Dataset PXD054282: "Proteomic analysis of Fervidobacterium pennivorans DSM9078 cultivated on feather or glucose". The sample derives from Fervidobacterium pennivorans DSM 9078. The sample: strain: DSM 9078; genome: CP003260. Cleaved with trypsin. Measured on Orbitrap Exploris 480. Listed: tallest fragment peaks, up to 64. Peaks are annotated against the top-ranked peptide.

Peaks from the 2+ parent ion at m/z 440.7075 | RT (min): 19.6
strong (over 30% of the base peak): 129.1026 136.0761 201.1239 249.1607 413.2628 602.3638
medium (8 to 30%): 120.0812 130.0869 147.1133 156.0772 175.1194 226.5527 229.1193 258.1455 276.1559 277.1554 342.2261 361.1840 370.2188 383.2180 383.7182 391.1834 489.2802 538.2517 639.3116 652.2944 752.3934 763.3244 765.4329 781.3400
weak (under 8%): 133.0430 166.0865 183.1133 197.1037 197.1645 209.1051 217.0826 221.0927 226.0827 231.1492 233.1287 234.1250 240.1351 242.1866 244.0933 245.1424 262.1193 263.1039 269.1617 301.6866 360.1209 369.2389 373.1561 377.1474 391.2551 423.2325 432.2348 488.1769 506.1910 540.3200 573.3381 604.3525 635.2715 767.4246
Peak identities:
147.1133 y1 +K
276.1559 y2 +E
391.1834 y3 +D
538.2517 y4 +F
652.2944 y5 +N
781.3400 y6 +E
229.1193 b2 +VE
129.1026 y1-18
130.0869 y1-17
258.1455 y2-18
635.2715 y5-17
763.3244 y6-18
201.1239 a2
377.1474 internal NFD
506.1910 internal ENFD
120.0812 imm F
ID: VENFDEK (99%)
Mods: none
Chemical formula: C38H57N9O15
Theoretical neutral mass: 879.3974 Da
Share of listed intensity explained: 38%
Cleavages seen: 6 of 6
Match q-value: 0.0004
Order taken from the database: none